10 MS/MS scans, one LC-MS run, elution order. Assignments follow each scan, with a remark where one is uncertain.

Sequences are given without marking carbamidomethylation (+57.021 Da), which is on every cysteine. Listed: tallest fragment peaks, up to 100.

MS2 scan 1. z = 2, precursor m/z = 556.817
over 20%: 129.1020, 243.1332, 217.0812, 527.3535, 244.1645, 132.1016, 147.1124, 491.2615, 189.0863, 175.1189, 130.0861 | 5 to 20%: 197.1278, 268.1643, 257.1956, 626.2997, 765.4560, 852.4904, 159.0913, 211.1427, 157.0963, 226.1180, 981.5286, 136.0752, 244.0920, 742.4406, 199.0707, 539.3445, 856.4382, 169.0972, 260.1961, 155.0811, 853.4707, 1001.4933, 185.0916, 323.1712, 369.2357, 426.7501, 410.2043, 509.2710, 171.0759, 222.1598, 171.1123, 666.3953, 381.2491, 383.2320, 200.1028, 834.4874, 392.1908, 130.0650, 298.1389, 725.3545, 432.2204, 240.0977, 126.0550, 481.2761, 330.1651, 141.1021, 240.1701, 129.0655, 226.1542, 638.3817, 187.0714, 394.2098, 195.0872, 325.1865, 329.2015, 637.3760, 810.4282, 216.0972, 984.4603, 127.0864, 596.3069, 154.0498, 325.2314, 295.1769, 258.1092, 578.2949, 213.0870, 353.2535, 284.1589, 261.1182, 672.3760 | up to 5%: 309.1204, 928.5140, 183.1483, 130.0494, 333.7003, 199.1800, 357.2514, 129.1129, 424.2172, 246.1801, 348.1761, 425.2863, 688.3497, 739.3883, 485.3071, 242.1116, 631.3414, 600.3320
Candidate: KKPAGPSVSEL
Match probability: 99%
Cleavages seen: 6 of 10 | Protein match: Histone H1.1 (H1-1, P43275) | Stretches of unproven order: P3-A4, G5-S7
Fragment annotation:
- y2-H2O, 243.13
- y1, 132.10
- b2, 257.20
- b8, 765.46
- b9, 852.49
- b10, 981.53
- y9, 856.44
- b9++, 426.75
- b7, 666.40
- b8++, 383.23
- b9-H2O, 834.49
- y3-H2O, 330.17
- b2-NH3, 240.17
- b7-NH3++, 325.19
- b7++, 333.70
- y3, 348.18
- b4, 425.29
- y7, 688.35

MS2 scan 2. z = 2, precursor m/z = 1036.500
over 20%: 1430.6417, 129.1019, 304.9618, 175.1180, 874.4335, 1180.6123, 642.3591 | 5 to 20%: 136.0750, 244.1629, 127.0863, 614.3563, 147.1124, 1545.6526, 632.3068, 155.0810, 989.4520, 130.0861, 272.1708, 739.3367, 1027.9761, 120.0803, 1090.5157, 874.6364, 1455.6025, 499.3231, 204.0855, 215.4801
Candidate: KVWLDPNETN[+0.9840]EIANANSR
Match probability: 90%
Cleavages seen: 7 of 17 | Protein match: Large ribosomal subunit protein eL19 (Rpl19, P84099) | Stretches of unproven order: K1-L4, P6-E8, E11-I12, A13-S17
Fragment annotation:
- y13, 1430.64
- y1, 175.12
- y8, 874.43
- b5, 642.36
- y14, 1545.65
- y6, 632.31
- y9, 989.45
- precursor-NH3++, 1027.98
- y10, 1090.52

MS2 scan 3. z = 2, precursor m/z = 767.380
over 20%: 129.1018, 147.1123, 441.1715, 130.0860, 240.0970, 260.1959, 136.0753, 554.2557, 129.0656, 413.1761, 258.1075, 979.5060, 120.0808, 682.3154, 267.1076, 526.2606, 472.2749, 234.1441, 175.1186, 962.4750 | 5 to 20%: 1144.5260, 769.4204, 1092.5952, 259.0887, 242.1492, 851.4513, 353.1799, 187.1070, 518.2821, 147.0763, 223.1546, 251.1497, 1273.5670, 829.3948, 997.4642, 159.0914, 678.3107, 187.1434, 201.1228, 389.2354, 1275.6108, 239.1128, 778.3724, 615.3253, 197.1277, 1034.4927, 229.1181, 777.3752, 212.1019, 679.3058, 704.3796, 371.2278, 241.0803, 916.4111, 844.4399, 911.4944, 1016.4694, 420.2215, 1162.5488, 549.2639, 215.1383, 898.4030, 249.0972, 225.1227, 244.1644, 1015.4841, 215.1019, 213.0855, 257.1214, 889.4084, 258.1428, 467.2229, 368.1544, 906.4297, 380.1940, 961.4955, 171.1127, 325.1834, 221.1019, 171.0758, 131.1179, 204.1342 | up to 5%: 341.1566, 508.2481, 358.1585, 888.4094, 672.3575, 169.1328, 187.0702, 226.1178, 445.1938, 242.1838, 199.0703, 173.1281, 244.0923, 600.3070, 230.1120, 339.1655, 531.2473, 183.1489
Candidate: SSEHIQFSVEELK picked at isotope +1
Match probability: 99%
Cleavages seen: 10 of 12 | Protein match: DNA repair and recombination protein RAD54B (Rad54b, Q6PFE3) | Stretches of unproven order: S1-E3
Fragment annotation:
- y1-H2O, 129.10
- y1, 147.11
- b4, 441.17
- y1-NH3, 130.09
- y2, 260.20
- b5, 554.26
- a4, 413.18
- y8, 979.51
- F immonium, 120.08
- b6, 682.32
- a5, 526.26
- y8-NH3, 962.48
- b10, 1144.53
- y9, 1092.60
- y7, 851.45
- y4, 518.28
- a2, 147.08
- b11, 1273.57
- b9-H2O, 997.46
- y3, 389.24
- y10++, 615.33
- y6, 704.38
- y3-H2O, 371.23
- b8, 916.41
- b8-H2O, 898.40
- b9, 1015.48
- int. SEHI, 467.22
- int. EHI, 380.19
- y8-H2O, 961.50
- b9++, 508.25
- int. VEE, 358.16
- int. SVEE, 445.19
- y2-H2O, 242.18

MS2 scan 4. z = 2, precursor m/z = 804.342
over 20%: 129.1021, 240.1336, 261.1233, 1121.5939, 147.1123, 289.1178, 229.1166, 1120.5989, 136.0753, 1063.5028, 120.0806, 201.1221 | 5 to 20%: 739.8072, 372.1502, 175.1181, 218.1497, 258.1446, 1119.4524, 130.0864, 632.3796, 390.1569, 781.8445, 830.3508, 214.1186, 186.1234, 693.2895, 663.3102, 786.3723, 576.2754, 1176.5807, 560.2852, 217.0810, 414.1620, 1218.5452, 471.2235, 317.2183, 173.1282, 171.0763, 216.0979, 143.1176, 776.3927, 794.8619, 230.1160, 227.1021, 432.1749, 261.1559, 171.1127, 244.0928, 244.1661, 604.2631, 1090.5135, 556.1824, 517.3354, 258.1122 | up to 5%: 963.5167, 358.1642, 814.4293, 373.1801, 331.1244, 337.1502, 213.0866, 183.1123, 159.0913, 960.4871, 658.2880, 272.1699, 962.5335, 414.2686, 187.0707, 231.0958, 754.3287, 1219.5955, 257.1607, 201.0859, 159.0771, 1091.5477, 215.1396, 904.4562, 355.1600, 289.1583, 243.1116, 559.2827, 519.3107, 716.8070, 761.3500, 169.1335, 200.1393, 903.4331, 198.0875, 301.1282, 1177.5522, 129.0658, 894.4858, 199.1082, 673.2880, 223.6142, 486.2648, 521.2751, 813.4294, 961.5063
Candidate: [+26.0157]-DFTVSAMHGDMDQK
Match probability: 75%
Fragment annotation:
- y1-H2O, 129.10
- a2, 261.12
- y1, 147.11
- b2, 289.12
- F immonium, 120.08
- b3-H2O, 372.15
- y2-NH3, 258.14
- y10, 1119.45
- y1-NH3, 130.09
- y7, 830.35
- y6, 693.29
- b5, 576.28
- y11, 1218.55
- b4-H2O, 471.22
- y2-H2O, 257.16

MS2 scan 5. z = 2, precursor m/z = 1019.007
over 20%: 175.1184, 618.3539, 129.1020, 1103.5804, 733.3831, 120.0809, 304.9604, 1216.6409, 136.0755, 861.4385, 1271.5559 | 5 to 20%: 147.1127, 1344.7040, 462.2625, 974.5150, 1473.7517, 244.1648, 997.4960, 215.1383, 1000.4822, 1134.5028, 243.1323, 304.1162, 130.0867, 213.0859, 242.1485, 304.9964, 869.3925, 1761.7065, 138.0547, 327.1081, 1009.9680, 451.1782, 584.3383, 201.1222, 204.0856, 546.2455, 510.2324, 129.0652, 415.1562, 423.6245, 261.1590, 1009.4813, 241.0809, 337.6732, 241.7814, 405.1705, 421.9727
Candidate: FSSELEQIELQN[+0.9840]SIKDR
Match probability: 99%
Cleavages seen: 10 of 16 | Protein match: Translation machinery-associated protein 16 (Tma16, Q9CR02) | Stretches of unproven order: F1-E4, S13-D16
Fragment annotation:
- y1, 175.12
- y5, 618.35
- y9, 1103.58
- y6, 733.38
- F immonium, 120.08
- y10, 1216.64
- y7, 861.44
- y11, 1344.70
- y8, 974.52
- y12, 1473.75
- int. EL-CO, 215.14
- int. EL, 243.13
- int. QI, 242.15
- b4, 451.18
- int. SI, 201.12
- b5-H2O, 546.25

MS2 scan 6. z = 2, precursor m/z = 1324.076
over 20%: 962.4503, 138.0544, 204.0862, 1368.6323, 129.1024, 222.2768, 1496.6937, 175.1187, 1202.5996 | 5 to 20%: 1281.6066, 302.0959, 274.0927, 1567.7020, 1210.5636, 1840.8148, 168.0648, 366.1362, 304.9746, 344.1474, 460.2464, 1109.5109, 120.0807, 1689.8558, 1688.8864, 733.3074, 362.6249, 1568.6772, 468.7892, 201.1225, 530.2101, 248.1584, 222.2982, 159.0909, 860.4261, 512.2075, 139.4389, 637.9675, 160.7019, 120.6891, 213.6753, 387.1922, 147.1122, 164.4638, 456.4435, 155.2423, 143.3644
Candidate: ADDLDFETGDAGASATFPMQCSALR picked at isotope +1
Match probability: 90%
Cleavages seen: 11 of 24 | Stretches of unproven order: A1-D3, L4-D5, F6-E7, T8-D10, G12-A13, P18-L24
Fragment annotation:
- y8, 962.45
- y12, 1368.63
- y14, 1496.69
- y1, 175.12
- y11, 1281.61
- b3, 302.10
- y15, 1567.70
- y10, 1210.56
- y18, 1840.81
- y9, 1109.51
- F immonium, 120.08
- b5, 530.21

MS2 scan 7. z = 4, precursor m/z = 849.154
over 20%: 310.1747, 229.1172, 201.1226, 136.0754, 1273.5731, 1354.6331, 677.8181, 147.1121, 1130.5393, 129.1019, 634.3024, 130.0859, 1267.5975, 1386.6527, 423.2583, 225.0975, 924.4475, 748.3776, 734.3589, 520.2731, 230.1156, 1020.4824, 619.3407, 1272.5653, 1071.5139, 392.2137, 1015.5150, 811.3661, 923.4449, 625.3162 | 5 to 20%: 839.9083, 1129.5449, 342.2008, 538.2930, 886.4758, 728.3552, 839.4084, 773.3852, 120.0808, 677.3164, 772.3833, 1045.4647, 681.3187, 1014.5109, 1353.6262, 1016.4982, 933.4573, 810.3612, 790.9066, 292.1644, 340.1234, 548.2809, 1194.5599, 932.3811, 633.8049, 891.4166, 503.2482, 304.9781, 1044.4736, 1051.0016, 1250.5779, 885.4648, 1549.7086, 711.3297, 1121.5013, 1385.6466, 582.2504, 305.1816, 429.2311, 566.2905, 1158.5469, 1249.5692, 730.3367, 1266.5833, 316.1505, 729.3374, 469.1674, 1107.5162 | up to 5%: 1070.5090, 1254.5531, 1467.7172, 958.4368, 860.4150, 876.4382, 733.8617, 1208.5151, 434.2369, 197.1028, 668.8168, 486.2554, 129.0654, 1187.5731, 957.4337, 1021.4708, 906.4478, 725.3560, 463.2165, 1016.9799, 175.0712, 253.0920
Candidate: KDIENQYETQITQIEHEVSSSGQEVQSSAK picked at isotope +1
Match probability: 75%
Alternative assignments: KDIENQYETQITQ[+0.9840]IEHEVSSSGQEVQSSAK (confidence 15%)
Protein match: Keratin, type I cytoskeletal 9 (KRT9, P35527)
Fragment annotation for the first candidate:
- y6++, 310.17
- y2-NH3, 201.12
- Y immonium, 136.08
- y1, 147.11
- y1-H2O, 129.10
- y1-NH3, 130.09
- y7, 748.38
- y5, 520.27
- y6, 619.34
- y4, 392.21
- b6, 728.36
- y9, 933.46
- y12, 1194.56
- b7, 891.42
- y5-NH3, 503.25
- b22-NH3++, 1250.58
- b6-NH3, 711.33
- b9, 1121.50
- y3, 305.18
- b10, 1249.57
- int. EVS, 316.15
- y11, 1107.52
- b25+++, 958.44
- y8, 876.44
- b4, 486.26

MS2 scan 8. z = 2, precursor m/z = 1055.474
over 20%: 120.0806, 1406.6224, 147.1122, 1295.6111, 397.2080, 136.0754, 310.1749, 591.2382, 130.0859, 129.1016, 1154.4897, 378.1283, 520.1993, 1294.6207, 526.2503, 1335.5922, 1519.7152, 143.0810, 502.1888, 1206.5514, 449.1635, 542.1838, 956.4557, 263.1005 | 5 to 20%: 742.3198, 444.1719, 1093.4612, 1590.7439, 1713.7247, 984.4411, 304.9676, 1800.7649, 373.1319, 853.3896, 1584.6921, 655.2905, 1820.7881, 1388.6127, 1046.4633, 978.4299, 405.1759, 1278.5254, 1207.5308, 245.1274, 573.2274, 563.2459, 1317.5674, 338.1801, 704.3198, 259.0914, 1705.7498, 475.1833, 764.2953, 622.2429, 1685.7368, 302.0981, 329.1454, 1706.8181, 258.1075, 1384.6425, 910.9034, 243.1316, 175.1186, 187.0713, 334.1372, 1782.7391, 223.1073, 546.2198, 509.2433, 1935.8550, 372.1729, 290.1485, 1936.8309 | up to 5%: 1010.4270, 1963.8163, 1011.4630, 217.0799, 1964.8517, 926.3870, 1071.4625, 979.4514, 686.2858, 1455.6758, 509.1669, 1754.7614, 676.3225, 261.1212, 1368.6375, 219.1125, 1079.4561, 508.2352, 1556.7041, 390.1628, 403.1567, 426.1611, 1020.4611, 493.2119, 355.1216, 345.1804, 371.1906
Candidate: AAFDDAIAELDTLSEESYK + a sodium ion in place of a proton (+21.982 Da) (site open)
Match probability: 90%
Protein match: 14-3-3 protein epsilon (Ywhae, P62259)
Fragment annotation:
- F immonium, 120.08
- y12, 1406.62
- y1, 147.11
- y3, 397.21
- Y immonium, 136.08
- y2, 310.17
- b6, 591.24
- y1-NH3, 130.09
- y1-H2O, 129.10
- b11, 1154.49
- int. FDD, 378.13
- b5, 520.20
- y4, 526.25
- y11, 1335.59
- y13, 1519.72
- b2, 143.08
- b5-H2O, 502.19
- y10, 1206.55
- int. AFDD, 449.16
- y8, 956.46
- int. FD, 263.10
- y6, 742.32
- y9, 1093.46
- y14, 1590.74
- b16, 1713.72
- y17++, 984.44
- b17, 1800.76
- y15++, 853.39
- b15, 1584.69
- y5, 655.29
- y16, 1820.79
- y12-H2O, 1388.61
- precursor-H2O++, 1046.46
- b4, 405.18
- b6-H2O, 573.23
- a6, 563.25
- y11-H2O, 1317.57
- b7, 704.32
- int. EE, 259.09
- y15, 1705.75
- a16, 1685.74
- int. DDA, 302.10
- y16++, 910.90
- int. EL, 243.13
- int. DA, 187.07
- int. AFD, 334.14
- b17-H2O, 1782.74
- b3, 290.15
- b18, 1963.82
- int. SE, 217.08
- b14, 1455.68
- a7, 676.32
- b13, 1368.64
- int. AF, 219.11
- y4-H2O, 508.24
- a15, 1556.70
- int. DAIA, 371.19

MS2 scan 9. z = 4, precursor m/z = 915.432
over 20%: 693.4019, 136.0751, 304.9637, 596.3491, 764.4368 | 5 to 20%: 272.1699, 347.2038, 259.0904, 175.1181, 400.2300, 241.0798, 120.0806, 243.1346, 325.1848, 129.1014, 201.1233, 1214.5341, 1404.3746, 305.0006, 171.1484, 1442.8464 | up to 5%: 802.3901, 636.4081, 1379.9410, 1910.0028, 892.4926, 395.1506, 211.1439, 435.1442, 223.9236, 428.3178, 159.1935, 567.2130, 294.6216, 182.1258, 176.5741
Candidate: VVNPLIGLLGEYGGDSDYEEEEEEEQAPPVQPR picked at isotope +1
Match probability: 90%
Cleavages seen: 8 of 32 | Protein match: RNA binding motif protein 6 (Rbm6, S4R1W5) | Stretches of unproven order: V1-I6, G7-E25, P29-V30
Fragment annotation:
- y6, 693.40
- Y immonium, 136.08
- y5, 596.35
- y7, 764.44
- y2, 272.17
- y6++, 347.20
- int. EE, 259.09
- y1, 175.12
- y3, 400.23
- int. EE-H2O, 241.08
- int. NPL, 325.18
- a2, 171.15
- b6, 636.41
- y8, 892.49
- int. PL, 211.14

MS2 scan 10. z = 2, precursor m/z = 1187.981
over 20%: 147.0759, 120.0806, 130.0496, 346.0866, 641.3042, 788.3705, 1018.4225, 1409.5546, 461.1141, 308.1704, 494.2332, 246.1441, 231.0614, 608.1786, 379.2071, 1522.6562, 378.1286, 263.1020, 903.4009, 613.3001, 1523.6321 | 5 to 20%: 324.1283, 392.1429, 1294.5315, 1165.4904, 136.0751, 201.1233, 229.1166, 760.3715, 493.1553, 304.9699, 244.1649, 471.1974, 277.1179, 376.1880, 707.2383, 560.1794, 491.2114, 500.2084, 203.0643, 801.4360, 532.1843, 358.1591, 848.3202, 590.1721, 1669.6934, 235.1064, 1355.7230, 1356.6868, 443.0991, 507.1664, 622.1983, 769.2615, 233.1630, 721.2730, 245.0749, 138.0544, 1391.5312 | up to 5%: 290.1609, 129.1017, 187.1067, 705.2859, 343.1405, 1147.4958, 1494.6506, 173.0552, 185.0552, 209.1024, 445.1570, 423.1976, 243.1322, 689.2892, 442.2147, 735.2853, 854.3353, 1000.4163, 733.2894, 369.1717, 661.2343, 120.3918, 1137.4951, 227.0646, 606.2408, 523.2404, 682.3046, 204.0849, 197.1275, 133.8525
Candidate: AVHADFFN[+0.9840]DFEDLFDDDDVQ
Match probability: 99%
Cleavages seen: 12 of 19 | Protein match: COP9 signalosome complex subunit 9 (Cops9, Q3U898) | Stretches of unproven order: A1-H3, L13-D18
Fragment annotation:
- y1, 147.08
- F immonium, 120.08
- y1-NH3, 130.05
- int. DDD, 346.09
- b6, 641.30
- b7, 788.37
- b9, 1018.42
- b12, 1409.55
- int. DDDD, 461.11
- b3, 308.17
- b5, 494.23
- y2, 246.14
- int. N[+0.9840]D, 231.06
- b4, 379.21
- int. FN[+0.9840]D, 378.13
- int. DF, 263.10
- b8, 903.40
- int. HAD, 324.13
- int. DFE, 392.14
- b11, 1294.53
- b10, 1165.49
- y2-NH3, 229.12
- a7, 760.37
- int. FDDD, 493.16
- int. HADF, 471.20
- int. FE, 277.12
- int. DLF, 376.19
- int. DLFD, 491.21
- int. N[+0.9840]D-CO, 203.06
- int. EDL, 358.16
- int. DF-CO, 235.11
- int. N[+0.9840]DFE, 507.17
- int. ED, 245.07
- b3-H2O, 290.16
- b12++, 705.29
- int. HA, 209.10
- int. DDDV, 445.16
- int. VHAD, 423.20
- b9-H2O, 1000.42
- a10, 1137.50
- int. ED-H2O, 227.06

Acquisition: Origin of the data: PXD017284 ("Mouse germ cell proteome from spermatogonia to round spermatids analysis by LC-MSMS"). Sample organism: Mus musculus. Cleavage enzyme: trypsin. Data were collected with HCD fragmentation on Q Exactive HF.